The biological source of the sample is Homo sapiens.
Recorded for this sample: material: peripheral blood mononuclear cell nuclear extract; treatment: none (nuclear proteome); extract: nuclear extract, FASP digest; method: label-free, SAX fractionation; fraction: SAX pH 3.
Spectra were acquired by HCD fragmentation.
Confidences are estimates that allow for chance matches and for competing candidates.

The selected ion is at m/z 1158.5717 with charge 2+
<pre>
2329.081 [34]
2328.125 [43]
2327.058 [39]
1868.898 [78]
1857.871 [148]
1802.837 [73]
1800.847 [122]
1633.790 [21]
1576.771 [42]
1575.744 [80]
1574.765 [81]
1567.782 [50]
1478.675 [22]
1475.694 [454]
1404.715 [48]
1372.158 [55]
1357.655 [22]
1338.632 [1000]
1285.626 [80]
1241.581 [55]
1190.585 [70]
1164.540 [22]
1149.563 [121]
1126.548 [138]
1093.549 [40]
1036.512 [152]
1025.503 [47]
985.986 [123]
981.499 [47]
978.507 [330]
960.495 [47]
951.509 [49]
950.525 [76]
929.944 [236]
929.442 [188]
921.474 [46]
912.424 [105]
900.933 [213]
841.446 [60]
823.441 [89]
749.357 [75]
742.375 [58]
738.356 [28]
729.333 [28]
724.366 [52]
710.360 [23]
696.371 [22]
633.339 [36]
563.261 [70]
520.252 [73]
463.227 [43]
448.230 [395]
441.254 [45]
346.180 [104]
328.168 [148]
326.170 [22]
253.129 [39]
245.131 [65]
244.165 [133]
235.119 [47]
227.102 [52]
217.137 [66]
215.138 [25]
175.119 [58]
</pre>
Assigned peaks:
175.119  y1
448.230  y3
563.261  y4
749.357  y6
912.424  y7
1025.503  y8
1126.548  y9
1241.581  y10
1338.632  y11
1475.694  y12
738.356  y12^2+
1574.765  y13
1800.847  y15
900.933  y15^2+
1857.871  y16
929.442  y16^2+
985.986  y17^2+
1036.512  y18^2+
245.131  b2
346.180  b3
742.375  b7
841.446  b8
978.507  b9
1190.585  b11
1404.715  b13
1567.782  b14
1868.898  b17
729.333  y12-H2O^2+
328.168  b3-H2O
441.254  b4-H2O
724.366  b7-H2O
823.441  b8-H2O
960.495  b9-H2O
217.137  a2
1149.563  precursor-H2O^2+
215.138  LT internal
227.102  PE internal
235.119  HP internal
326.170  PEV internal
463.227  PEVH internal
929.944  y16^2+ iso1
Putative peptide: MLTLGPEVHPDTIYSVDWSR
Chance of being right: 99%
Precursor error: +1.4 ppm
Intensity explained: 83%
Bond coverage: 15 of 19
Protein match: Coronin-1A (CORO1A, P31146)
Protein positions: 167-186
Protein's organism: Homo sapiens
Measured neutral mass: 2315.129 Da
Stretches of unproven order: M1-L2, P6-E7, S15-V16, W18-S19